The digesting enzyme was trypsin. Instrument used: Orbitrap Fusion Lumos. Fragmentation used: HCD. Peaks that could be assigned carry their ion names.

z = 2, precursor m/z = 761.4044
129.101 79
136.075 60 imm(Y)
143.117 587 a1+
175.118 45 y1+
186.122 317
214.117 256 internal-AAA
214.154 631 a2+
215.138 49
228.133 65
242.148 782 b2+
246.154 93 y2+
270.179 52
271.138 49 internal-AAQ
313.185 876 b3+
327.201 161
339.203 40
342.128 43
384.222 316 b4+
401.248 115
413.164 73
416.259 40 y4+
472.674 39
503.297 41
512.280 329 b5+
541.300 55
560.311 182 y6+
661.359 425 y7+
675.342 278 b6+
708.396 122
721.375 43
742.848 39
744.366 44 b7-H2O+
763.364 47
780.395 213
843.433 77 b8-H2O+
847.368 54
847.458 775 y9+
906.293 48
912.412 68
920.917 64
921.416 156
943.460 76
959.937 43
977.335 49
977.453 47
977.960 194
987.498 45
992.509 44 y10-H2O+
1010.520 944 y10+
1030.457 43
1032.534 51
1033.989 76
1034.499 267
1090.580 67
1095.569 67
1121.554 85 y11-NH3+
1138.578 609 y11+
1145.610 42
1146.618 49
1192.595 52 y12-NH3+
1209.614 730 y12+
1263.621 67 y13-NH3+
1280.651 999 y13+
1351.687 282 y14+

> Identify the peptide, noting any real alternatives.
1. (+57.02)-IAAAQYSVTGSAVAR | 85%